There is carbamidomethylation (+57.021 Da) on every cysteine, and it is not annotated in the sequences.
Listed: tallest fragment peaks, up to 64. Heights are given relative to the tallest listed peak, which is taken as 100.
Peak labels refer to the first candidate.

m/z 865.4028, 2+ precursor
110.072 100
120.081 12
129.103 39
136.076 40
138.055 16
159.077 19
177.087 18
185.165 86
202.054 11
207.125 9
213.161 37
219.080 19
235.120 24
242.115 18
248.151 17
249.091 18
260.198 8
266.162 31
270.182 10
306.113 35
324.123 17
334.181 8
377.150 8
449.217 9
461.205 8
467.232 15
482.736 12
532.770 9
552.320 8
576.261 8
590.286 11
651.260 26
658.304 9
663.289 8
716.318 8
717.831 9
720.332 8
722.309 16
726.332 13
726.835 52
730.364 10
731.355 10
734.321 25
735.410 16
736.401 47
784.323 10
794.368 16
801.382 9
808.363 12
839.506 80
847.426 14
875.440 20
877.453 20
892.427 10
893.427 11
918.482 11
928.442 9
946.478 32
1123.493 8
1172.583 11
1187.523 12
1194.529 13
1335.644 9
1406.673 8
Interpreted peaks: {"177.09": "y2 +TG", "324.12": "y3 +M[Oxidation]", "784.32": "y7", "213.16": "b2 +VL", "270.18": "b3 +G", "875.44": "b8", "946.48": "b9 +A", "1172.58": "b11 +PE", "1335.64": "b12 +Y", "1406.67": "b13 +A", "159.08": "y2-H2O", "306.11": "y3-H2O", "377.15": "y4-H2O", "185.17": "a2", "918.48": "a9", "461.21": "int(APEY)", "110.07": "imm(H)", "120.08": "imm(F)", "136.08": "imm(Y)"}
Rank 1: VLGTFGYHAPEYAM[Oxidation]TG (99%)
Modifications: oxidation on M14 | Chemical formula: C79H112N18O24S | Calculated mass: 1728.7818 Da | Matched intensity: 39% | Backbone bonds with an ion: 8 of 15 | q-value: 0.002 | Observed mass: 1728.791 Da | Cleavage: one end was not made by the enzyme | Stretches of unproven order: V1-L2, T4-H8, P10-E11, T15-G16

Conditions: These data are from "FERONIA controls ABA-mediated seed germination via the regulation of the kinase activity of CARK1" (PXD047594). Species sampled: Arabidopsis thaliana. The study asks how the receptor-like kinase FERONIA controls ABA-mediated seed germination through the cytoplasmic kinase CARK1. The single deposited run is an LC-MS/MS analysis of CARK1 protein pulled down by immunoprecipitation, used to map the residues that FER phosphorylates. Recorded for this sample: material: immunoprecipitated protein; extract: immunoprecipitation, tryptic digest. Digestion of the proteins employed trypsin. Spectra were acquired by HCD fragmentation; the instrument was Q Exactive HF.